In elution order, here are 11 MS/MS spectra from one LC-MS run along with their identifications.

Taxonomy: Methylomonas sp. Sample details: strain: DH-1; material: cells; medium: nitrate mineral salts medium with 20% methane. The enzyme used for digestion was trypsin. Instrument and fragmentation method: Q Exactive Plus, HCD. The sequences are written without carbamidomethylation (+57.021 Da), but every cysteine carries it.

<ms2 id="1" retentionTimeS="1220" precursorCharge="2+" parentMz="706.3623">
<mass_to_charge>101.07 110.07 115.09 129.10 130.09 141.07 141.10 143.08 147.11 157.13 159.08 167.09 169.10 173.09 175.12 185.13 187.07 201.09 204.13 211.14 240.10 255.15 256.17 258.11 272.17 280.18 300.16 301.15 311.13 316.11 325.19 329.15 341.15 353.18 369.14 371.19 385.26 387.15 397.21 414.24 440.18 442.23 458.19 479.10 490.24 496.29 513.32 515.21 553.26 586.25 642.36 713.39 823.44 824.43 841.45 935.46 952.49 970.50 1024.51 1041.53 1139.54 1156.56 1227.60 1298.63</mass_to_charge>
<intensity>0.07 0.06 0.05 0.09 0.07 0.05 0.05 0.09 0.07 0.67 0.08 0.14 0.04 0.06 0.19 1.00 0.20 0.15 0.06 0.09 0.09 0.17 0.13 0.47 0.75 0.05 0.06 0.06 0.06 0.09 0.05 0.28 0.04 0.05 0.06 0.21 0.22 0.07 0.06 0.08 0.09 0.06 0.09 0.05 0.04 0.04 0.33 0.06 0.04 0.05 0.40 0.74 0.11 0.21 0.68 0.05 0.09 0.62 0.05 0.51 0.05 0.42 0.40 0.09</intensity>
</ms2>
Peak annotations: 175.12: y1 +R; 272.17: y2 +P; 385.26: y3 +L; 513.32: y4 +Q; 642.36: y5 +E; 713.39: y6 +A; 841.45: y7 +Q; 970.50: y8 +E; 1041.53: y9 +A; 1156.56: y10 +D; 1227.60: y11 +A; 1298.63: y12 +A; 185.13: b2 +LA; 256.17: b3 +A; 371.19: b4 +D; 442.23: b5 +A; 255.15: y2-17; 823.44: y7-18; 824.43: y7-17; 952.49: y8-18; 1024.51: y9-17; 1139.54: y10-17; 353.18: b4-18; 553.26: b6-18; 157.13: a2; 414.24: a5; 115.09: int AA-28; 143.08: int AA; 159.08: int AD-28; 173.09: int AE-28; 187.07: int AD; 201.09: int AE; 211.14: int LP; 240.10: int EQ-18; 258.11: int EQ; 311.13: int AEQ-18; 316.11: int DAE; 329.15: int AEQ; 387.15: int ADAE; 458.19: int EQAE; 101.07: imm Q
Top hit: LAADAEQAEQLPR, 99%

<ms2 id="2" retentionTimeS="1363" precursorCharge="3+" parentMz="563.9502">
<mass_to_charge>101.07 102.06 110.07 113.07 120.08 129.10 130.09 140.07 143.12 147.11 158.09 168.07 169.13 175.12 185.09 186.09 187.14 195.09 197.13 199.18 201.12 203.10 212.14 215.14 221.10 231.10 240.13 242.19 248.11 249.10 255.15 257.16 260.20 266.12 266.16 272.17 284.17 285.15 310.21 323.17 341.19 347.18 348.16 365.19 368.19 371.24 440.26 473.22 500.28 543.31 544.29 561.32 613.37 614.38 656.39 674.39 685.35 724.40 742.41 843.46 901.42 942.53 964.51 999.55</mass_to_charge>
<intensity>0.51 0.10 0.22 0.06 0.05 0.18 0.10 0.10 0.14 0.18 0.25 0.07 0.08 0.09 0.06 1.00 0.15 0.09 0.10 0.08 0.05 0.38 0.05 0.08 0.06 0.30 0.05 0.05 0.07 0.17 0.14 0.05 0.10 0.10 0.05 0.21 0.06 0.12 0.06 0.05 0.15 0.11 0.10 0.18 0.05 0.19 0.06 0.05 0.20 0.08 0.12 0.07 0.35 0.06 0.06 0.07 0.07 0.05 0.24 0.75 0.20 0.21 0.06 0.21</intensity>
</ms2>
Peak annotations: 147.11: y1 +K; 260.20: y2 +L; 964.51: y8; 231.10: b2 +TE; 129.10: y1-18; 130.09: y1-17; 242.19: y2-18; 203.10: a2; 102.06: imm E; 110.07: imm H
Top hit: TEITGSHTEMTIELK, 90%
Probably co-isolated: QHVPVLISENMVGHK/3 at m/z 563.30, with 266.12: b2; 284.17: y2; 341.19: y3; 365.19: b3; 440.26: y4; 561.32: b5; 674.39: b6; 685.35: y6; 901.42: y8

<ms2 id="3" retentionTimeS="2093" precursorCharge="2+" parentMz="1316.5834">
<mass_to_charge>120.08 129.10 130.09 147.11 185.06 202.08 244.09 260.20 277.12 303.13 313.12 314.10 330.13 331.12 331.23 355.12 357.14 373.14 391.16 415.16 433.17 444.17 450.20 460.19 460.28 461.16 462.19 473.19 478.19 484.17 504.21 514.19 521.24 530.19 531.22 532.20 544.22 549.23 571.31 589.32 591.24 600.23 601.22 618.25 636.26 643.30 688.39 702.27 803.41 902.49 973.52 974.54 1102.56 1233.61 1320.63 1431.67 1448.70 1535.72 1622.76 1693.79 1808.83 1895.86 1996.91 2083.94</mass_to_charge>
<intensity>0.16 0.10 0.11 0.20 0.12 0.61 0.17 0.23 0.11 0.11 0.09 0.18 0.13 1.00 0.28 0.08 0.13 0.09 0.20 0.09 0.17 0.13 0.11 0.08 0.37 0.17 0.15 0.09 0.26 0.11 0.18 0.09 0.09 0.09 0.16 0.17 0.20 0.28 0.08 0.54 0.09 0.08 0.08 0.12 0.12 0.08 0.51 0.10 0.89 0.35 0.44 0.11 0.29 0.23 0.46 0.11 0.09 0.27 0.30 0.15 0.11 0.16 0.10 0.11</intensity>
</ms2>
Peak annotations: 147.11: y1 +K; 260.20: y2 +L; 331.23: y3 +A; 460.28: y4 +E; 589.32: y5 +E; 688.39: y6 +V; 803.41: y7 +D; 902.49: y8 +V; 973.52: y9 +A; 1102.56: y10 +E; 1233.61: y11 +M; 1320.63: y12 +S; 1448.70: y13 +Q; 1535.72: y14 +S; 1622.76: y15 +S; 1693.79: y16 +A; 1808.83: y17 +D; 1895.86: y18 +S; 1996.91: y19 +T; 2083.94: y20 +S; 202.08: b2 +SN; 331.12: b3 +E; 478.19: b4 +F; 549.23: b5 +A; 636.26: b6 +S; 129.10: y1-18; 130.09: y1-17; 571.31: y5-18; 1431.67: y13-17; 185.06: b2-17; 313.12: b3-18; 314.10: b3-17; 460.19: b4-18; 461.16: b4-17; 531.22: b5-18; 532.20: b5-17; 618.25: b6-18; 303.13: a3; 450.20: a4; 521.24: a5; 244.09: int NE; 277.12: int EF; 330.13: int EEA; 391.16: int NEF; 473.19: int DVEE; 120.08: imm F
Top hit: SNEFASTSDASSQSMEAVDVEEALK, 99%

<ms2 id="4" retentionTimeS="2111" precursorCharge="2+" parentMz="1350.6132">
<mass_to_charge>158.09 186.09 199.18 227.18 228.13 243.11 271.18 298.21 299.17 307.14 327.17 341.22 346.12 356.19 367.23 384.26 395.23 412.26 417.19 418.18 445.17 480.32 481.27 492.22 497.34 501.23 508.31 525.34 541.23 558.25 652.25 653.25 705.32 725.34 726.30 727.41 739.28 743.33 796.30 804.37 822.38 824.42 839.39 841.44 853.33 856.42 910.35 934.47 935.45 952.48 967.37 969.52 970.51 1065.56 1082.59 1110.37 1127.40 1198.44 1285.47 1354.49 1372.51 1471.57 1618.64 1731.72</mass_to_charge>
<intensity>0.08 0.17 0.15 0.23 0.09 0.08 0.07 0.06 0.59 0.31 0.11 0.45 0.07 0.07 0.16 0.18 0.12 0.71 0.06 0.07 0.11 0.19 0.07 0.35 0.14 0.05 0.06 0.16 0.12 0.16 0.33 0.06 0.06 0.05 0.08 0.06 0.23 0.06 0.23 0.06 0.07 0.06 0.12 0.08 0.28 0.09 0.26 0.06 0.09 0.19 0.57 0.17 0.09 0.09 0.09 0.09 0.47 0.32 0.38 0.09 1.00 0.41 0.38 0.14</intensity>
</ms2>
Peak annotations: 307.14: y2 +CK; 492.22: y4 +GQ; 652.25: y5 +C; 739.28: y6 +S; 796.30: y7 +G; 853.33: y8 +G; 910.35: y9 +G; 967.37: y10 +G; 1127.40: y11 +C; 1198.44: y12 +A; 1285.47: y13 +S; 1372.51: y14 +S; 1471.57: y15 +V; 1618.64: y16 +F; 1731.72: y17 +L; 227.18: b2 +LL; 341.22: b3 +N; 412.26: b4 +A; 525.34: b5 +L; 841.44: b8 +SDN; 1082.59: b10 +QL; 417.19: y3-18; 418.18: y3-17; 1110.37: y11-17; 1354.49: y14-18; 395.23: b4-17; 508.31: b5-17; 824.42: b8-17; 952.48: b9-17; 1065.56: b10-17; 199.18: a2; 384.26: a4; 497.34: a5; 158.09: int NA-28; 186.09: int NA; 228.13: int LN; 243.11: int NQ; 299.17: int LNA; 346.12: int CGQ; 356.19: int NQL; 445.17: int SDNQ
Top hit: LLNALSDNQLFVSSACGGGGSCGQCK, 99%

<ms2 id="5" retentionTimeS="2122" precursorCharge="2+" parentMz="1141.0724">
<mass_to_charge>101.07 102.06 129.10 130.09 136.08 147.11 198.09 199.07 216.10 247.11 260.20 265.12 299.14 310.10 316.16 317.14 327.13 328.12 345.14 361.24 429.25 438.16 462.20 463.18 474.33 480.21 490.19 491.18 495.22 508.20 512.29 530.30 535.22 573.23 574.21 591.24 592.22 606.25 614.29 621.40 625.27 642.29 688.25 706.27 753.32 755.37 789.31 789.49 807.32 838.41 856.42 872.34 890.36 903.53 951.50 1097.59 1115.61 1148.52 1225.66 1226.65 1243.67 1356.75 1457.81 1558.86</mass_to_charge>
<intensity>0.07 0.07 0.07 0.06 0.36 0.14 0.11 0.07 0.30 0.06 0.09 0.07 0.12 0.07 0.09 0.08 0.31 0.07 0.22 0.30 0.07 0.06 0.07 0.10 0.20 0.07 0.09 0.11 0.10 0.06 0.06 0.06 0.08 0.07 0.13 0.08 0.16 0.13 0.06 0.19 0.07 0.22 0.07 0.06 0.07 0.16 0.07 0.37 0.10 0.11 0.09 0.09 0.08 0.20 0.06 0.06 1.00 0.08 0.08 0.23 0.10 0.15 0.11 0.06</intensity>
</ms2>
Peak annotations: 147.11: y1 +K; 260.20: y2 +L; 361.24: y3 +T; 474.33: y4 +I; 621.40: y5 +F; 789.49: y7 +PA; 903.53: y8 +N; 1115.61: y10 +PD; 1243.67: y11 +Q; 1356.75: y12 +L; 1457.81: y13 +T; 1558.86: y14 +T; 216.10: b2 +QS; 345.14: b3 +E; 508.20: b4 +Y; 129.10: y1-18; 130.09: y1-17; 1097.59: y10-18; 1225.66: y11-18; 1226.65: y11-17; 198.09: b2-18; 199.07: b2-17; 327.13: b3-18; 328.12: b3-17; 490.19: b4-18; 491.18: b4-17; 591.24: b5-18; 592.22: b5-17; 706.27: b6-17; 807.32: b7-17; 1148.52: b10-18; 101.07: a1; 317.14: a3; 480.21: a4; 247.11: int YT-18; 265.12: int YT; 316.16: int PAF; 429.25: int PAFI; 530.30: int PAFIT; 642.29: int PDNPAF; 102.06: imm E; 136.08: imm Y
Top hit: QSEYTNTTLQPDNPAFITLK, 99%

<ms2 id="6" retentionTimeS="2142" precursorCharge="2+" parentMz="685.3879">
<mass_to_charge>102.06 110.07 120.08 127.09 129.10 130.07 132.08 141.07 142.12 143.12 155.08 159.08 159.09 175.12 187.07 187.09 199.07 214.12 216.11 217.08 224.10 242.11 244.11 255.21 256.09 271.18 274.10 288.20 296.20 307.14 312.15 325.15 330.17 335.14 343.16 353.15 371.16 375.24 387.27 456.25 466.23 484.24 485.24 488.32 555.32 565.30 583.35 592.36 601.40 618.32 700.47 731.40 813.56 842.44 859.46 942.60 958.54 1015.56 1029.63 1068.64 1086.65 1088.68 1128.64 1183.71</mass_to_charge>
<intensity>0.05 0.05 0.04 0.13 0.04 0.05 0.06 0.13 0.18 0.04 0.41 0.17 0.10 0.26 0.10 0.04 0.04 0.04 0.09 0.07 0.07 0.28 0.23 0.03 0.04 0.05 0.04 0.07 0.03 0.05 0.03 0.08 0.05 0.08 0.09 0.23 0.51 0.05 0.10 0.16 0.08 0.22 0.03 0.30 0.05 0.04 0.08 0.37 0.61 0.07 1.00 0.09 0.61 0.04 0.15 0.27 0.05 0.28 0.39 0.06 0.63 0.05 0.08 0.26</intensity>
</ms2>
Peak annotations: 175.12: y1 +R; 288.20: y2 +I; 387.27: y3 +V; 488.32: y4 +T; 601.40: y5 +L; 700.47: y6 +V; 813.56: y7 +I; 942.60: y8 +E; 1029.63: y9 +S; 1086.65: y10 +G; 1183.71: y11 +P; 592.36: y11^2; 187.07: b2 +GE; 271.18: y2-17; 1068.64: y10-18; 583.35: y11-18^2; 159.08: a2; 127.09: int PG-28; 155.08: int PG; 199.07: int SE-18; 217.08: int SE; 224.10: int PGS-18; 242.11: int PGS; 256.09: int GSE-18; 274.10: int GSE; 312.15: int SEI-18; 330.17: int SEI; 371.16: int EPGS; 484.24: int PGSEI; 102.06: imm E
Top hit: GEPGSEIVLTVIR, 99%
Probably co-isolated: GWLGVQIQDVTR/2 at m/z 686.37, with 244.11: b2; 375.24: y3; 618.32: y5; 731.40: y6; 859.46: y7; 958.54: y8; 1015.56: y9; 1128.64: y10

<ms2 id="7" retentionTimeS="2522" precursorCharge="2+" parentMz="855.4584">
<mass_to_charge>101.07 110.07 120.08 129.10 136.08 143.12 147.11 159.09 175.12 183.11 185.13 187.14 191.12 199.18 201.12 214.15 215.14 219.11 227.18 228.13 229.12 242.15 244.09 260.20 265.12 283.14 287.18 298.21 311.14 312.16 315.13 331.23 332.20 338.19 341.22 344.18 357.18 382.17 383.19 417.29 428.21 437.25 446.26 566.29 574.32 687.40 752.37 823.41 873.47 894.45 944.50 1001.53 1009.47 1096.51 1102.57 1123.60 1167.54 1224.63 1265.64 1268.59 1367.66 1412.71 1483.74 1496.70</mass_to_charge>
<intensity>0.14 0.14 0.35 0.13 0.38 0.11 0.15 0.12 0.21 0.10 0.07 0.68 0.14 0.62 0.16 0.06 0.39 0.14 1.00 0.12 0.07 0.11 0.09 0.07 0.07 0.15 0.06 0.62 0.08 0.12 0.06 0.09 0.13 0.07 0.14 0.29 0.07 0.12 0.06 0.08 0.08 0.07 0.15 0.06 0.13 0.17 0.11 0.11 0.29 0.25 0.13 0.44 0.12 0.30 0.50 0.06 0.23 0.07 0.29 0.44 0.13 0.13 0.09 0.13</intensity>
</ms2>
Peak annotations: 147.11: y1 +K; 260.20: y2 +L; 331.23: y3 +A; 446.26: y4 +D; 574.32: y5 +Q; 687.40: y6 +L; 873.47: y8 +GE; 944.50: y9 +A; 1001.53: y10 +G; 1102.57: y11 +T; 1265.64: y12 +Y; 1412.71: y13 +F; 1483.74: y14 +A; 227.18: b2 +LL; 298.21: b3 +A; 129.10: y1-18; 199.18: a2; 185.13: int LA; 191.12: int AF-28; 214.15: int LQ-28; 219.11: int AF; 242.15: int LQ; 244.09: int QD; 265.12: int YT; 283.14: int FY-28; 311.14: int FY; 315.13: int QDA; 332.20: int LAF; 357.18: int LQD; 382.17: int AFY; 428.21: int GELQ; 101.07: imm Q; 120.08: imm F; 136.08: imm Y
Top hit: LLAFYTGAGELQDALK, 99%
Probably co-isolated: TIEVTASDAAWEVYR/2 at m/z 855.92, with 175.12: y1; 215.14: b2; 338.19: y2; 344.18: b3; 437.25: y3; 566.29: y4; 752.37: y5; 823.41: y6; 894.45: y7; 1009.47: y8; 1096.51: y9; 1167.54: y10; 1268.59: y11; 1367.66: y12; 1496.70: y13

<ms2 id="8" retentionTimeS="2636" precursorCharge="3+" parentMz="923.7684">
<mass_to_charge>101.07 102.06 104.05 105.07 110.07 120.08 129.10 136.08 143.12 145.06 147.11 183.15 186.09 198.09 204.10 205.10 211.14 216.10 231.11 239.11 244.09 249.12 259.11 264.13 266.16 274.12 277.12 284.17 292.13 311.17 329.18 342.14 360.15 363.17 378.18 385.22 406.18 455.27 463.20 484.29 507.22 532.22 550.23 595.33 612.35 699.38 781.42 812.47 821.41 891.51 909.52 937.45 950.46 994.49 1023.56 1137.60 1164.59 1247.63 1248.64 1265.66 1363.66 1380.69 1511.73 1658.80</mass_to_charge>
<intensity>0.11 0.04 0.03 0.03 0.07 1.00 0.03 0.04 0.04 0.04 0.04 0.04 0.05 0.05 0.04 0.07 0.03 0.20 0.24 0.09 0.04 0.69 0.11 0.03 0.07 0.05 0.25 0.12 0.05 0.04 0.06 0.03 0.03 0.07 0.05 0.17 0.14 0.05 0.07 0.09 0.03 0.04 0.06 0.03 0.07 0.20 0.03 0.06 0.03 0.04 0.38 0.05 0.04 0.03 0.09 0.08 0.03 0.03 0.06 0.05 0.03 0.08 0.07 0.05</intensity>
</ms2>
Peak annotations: 147.11: y1 +K; 284.17: y2 +H; 385.22: y3 +T; 484.29: y4 +V; 612.35: y5 +Q; 699.38: y6 +S; 812.47: y7 +L; 909.52: y8 +P; 1023.56: y9 +N; 1137.60: y10 +N; 1265.66: y11 +Q; 1380.69: y12 +D; 1511.73: y13 +M; 1658.80: y14 +F; 937.45: y16^2 +SQ; 277.12: b2 +EF; 129.10: y1-18; 266.16: y2-18; 891.51: y8-18; 1248.64: y11-17; 1363.66: y12-17; 259.11: b2-18; 406.18: b3-18; 463.20: b4-18; 550.23: b5-18; 102.06: a1; 249.12: a2; 145.06: int GS; 183.15: int PL-28; 198.09: int SQ-18; 205.10: int FG; 211.14: int PL; 216.10: int SQ; 239.11: int TH; 244.09: int DQ; 274.12: int FGS-18; 292.13: int FGS; 311.17: int SQL-18; 329.18: int SQL; 360.15: int GSSQ; 363.17: int SQF; 101.07: imm Q; 104.05: imm M; 110.07: imm H; 120.08: imm F
Top hit: EFFGSSQLSQFMDQNNPLSQVTHK, 99%

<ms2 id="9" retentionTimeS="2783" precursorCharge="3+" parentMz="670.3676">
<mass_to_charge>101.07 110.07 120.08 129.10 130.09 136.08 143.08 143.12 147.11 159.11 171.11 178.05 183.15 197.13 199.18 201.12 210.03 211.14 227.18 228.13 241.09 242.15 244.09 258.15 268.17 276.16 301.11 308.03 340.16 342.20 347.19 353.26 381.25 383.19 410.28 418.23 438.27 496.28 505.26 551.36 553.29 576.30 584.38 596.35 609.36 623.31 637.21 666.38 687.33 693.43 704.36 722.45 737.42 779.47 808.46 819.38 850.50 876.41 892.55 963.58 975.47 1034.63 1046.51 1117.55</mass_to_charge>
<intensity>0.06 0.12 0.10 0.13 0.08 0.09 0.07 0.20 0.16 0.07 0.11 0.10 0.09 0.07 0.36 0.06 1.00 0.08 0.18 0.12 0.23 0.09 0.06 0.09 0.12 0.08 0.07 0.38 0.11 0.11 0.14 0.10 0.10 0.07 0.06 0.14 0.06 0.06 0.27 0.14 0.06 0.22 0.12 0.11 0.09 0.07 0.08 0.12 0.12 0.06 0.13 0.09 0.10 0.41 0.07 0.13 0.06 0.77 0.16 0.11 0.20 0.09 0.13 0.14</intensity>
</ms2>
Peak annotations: 147.11: y1 +K; 276.16: y2 +E; 347.19: y3 +A; 418.23: y4 +A; 505.26: y5 +S; 576.30: y6 +A; 704.36: y7 +Q; 819.38: y8 +D; 876.41: y9 +G; 975.47: y10 +V; 1046.51: y11 +A; 1117.55: y12 +A; 227.18: b2 +LL; 342.20: b3 +D; 609.36: b6 +PLG; 779.47: b8 +LG; 892.55: b9 +I; 963.58: b10 +A; 1034.63: b11 +A; 129.10: y1-18; 130.09: y1-17; 258.15: y2-18; 687.33: y7-17; 199.18: a2; 143.08: int AA; 143.12: int LG-28; 171.11: int LG; 183.15: int PL-28; 211.14: int PL; 228.13: int GLG; 242.15: int GIA; 244.09: int DQ; 268.17: int PLG; 301.11: int GDQ; 381.25: int PLGL; 383.19: int DPLG; 438.27: int PLGLG; 551.36: int PLGLGI; 101.07: imm Q
Top hit: LLDPLGLGIAAVGDQASAAEK, 99%

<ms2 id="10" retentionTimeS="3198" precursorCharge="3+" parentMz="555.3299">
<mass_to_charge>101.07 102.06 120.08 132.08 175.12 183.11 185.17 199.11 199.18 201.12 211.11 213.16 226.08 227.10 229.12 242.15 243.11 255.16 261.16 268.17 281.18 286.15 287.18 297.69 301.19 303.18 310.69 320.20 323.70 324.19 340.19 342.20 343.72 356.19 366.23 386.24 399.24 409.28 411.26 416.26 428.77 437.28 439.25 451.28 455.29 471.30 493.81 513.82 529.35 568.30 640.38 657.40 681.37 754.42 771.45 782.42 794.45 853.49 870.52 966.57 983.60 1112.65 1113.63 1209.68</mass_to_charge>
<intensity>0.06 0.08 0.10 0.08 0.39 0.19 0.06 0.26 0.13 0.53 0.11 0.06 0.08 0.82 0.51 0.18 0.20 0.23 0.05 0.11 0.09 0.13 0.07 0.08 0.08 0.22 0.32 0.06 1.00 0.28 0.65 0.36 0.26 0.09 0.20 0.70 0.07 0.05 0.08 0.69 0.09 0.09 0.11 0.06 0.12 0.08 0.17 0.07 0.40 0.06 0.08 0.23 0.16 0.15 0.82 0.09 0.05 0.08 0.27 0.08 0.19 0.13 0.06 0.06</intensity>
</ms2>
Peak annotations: 175.12: y1 +R; 303.18: y2 +Q; 416.26: y3 +L; 529.35: y4 +I; 657.40: y5 +Q; 771.45: y6 +N; 870.52: y7 +V; 983.60: y8 +L; 1112.65: y9 +E; 229.12: b2 +EV; 342.20: b3 +L; 455.29: b4 +L; 286.15: y2-17; 399.24: y3-17; 640.38: y5-17; 754.42: y6-17; 853.49: y7-17; 966.57: y8-17; 211.11: b2-18; 324.19: b3-18; 437.28: b4-18; 102.06: a1; 201.12: a2; 185.17: int VL-28; 199.11: int PE-28; 213.16: int VL; 227.10: int PE; 242.15: int QI; 243.11: int NQ; 340.19: int LPE; 356.19: int NQI; 439.25: int PELV; 101.07: imm Q
Top hit: EVLLPELVNQILQR, 99%

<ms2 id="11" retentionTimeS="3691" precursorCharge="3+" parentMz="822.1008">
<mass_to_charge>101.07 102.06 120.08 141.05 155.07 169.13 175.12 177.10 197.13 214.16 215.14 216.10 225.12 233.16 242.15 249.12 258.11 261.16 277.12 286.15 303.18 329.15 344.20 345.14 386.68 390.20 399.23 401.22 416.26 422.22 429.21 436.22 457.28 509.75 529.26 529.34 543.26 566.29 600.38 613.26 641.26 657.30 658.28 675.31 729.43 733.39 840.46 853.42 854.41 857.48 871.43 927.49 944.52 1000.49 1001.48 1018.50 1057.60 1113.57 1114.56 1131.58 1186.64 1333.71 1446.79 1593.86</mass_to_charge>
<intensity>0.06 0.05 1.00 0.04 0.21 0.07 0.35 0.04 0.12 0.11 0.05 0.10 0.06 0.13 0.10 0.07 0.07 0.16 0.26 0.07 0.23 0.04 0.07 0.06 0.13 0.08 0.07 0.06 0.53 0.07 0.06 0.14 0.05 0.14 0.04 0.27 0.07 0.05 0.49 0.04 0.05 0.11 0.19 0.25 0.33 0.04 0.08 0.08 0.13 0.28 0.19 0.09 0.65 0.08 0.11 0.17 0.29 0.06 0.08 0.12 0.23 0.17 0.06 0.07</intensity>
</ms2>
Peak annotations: 175.12: y1 +R; 303.18: y2 +Q; 416.26: y3 +L; 529.34: y4 +I; 600.38: y5 +A; 729.43: y6 +E; 857.48: y7 +Q; 944.52: y8 +S; 1057.60: y9 +L; 1186.64: y10 +E; 1333.71: y11 +F; 1446.79: y12 +L; 1593.86: y13 +F; 242.15: b2 +QL; 675.31: b6; 871.43: b8 +PV; 1018.50: b9 +F; 1131.58: b10 +L; 286.15: y2-17; 399.23: y3-17; 840.46: y7-17; 927.49: y8-17; 225.12: b2-17; 429.21: b4-17; 543.26: b5-18; 657.30: b6-18; 658.28: b6-17; 853.42: b8-18; 854.41: b8-17; 1000.49: b9-18; 1113.57: b10-18; 1114.56: b10-17; 101.07: a1; 214.16: a2; 169.13: int PV-28; 197.13: int PV; 216.10: int SQ; 233.16: int FL-28; 249.12: int FE-28; 258.11: int QE; 261.16: int FL; 277.12: int FE; 329.15: int QEA; 344.20: int PVF; 345.14: int SQE; 390.20: int LFE; 457.28: int PVFL; 102.06: imm E; 120.08: imm F
Top hit: QLGFDNPVFLFELSQEAILQR, 99%